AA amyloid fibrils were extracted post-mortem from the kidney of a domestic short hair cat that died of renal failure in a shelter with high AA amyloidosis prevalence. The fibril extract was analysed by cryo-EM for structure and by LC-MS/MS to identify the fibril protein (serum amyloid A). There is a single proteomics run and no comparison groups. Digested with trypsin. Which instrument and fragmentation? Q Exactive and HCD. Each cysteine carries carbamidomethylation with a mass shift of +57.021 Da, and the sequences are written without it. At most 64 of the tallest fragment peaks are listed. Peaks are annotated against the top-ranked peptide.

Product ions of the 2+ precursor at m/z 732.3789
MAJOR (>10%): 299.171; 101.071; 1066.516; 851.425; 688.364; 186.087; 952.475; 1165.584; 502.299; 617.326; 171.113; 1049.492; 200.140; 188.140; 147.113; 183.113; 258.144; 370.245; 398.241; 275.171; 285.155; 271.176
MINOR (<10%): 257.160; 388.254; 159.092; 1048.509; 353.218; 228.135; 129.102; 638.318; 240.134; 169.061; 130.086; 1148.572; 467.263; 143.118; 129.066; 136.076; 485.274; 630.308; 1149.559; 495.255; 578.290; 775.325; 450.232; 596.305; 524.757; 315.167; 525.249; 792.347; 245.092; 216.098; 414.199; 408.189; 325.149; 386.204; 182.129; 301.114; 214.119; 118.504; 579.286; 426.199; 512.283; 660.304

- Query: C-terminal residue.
  K (lysine).

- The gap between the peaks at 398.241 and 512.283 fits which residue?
  The residue matching the gap of 114.042 is asparagine (N), residue mass 114.043.

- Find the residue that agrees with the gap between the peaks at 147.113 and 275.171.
  Here the gap is 128.058, a match for glutamine (Q) with its residue mass of 128.059.

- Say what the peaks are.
  101.071 Imm-Q | 129.102 y1-H2O | 130.086 y1-NH3 | 136.076 Imm-Y | 143.118 a2 | 147.113 y1 | 171.113 b2 | 186.087 int. GQ | 200.140 int. QV-CO | 214.119 int. VN | 216.098 int. NT | 228.135 int. QV | 257.160 y2-H2O | 258.144 y2-NH3 | 271.176 a3 | 275.171 y2 | 285.155 int. GQV | 299.171 b3 | 301.114 int. ADN | 315.167 int. VNT | 370.245 y3-H2O | 388.254 y3 | 398.241 b4 | 414.199 int. ADNL | 485.274 y4-NH3 | 495.255 b5-NH3 | 502.299 y4 | 512.283 b5 | 524.757 y9-H2O^2 | 525.249 y9-NH3^2 | 596.305 b6-NH3 | 617.326 y5 | 638.318 y11-H2O^2 | 688.364 y6 | 851.425 y7 | 952.475 y8 | 1048.509 y9-H2O | 1049.492 y9-NH3 | 1066.516 y9 | 1165.584 y10

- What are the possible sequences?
  LGQVNTYADNLQK, 99%

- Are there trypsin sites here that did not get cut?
  None.